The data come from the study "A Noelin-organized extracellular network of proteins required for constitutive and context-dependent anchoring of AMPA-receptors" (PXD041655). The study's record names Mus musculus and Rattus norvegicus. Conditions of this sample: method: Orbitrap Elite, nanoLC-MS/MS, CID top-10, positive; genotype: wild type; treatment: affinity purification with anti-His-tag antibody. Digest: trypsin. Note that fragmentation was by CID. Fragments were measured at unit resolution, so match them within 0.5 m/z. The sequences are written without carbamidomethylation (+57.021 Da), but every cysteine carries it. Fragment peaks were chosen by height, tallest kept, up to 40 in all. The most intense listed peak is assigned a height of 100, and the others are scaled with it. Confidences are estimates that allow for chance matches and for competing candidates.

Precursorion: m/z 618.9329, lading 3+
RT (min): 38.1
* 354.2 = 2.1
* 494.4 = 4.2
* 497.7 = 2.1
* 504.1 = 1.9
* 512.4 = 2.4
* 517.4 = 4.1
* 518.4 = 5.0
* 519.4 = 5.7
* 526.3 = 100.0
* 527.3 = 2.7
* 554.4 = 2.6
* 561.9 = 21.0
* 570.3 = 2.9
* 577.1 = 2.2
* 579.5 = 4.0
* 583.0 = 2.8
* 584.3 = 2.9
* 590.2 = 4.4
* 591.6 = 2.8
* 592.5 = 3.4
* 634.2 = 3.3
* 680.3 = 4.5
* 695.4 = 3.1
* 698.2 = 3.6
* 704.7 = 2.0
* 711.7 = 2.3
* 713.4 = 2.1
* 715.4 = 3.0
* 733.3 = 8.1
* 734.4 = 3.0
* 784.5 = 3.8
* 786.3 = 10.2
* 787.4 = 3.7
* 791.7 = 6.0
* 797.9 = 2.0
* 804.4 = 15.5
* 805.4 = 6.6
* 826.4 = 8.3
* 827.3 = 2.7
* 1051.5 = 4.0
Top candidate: CICTVVAPQQTM[+15.9949]CS[+27.9949]R (low); CICTVVAPQQT[+27.9949]M[+15.9949]CSR (very low)
The peaks do not settle the modification site.
Fragment annotation (top candidate):
* 698.2 = y5+
* 826.4 = y6+
* 1051.5 = y8+
* 526.3 = y8++
* 561.9 = y9++
* 634.2 = b5+
* 733.3 = b6+
* 804.4 = b7+
* 579.5 = b10++
* 680.3 = y5-H2O+
* 786.3 = b7-H2O+
* 570.3 = b10-H2O++
* 734.4 = b6+ 13C
* 787.4 = b7-H2O+ 13C
* 805.4 = b7+ 13C
* 827.3 = y6+ 13C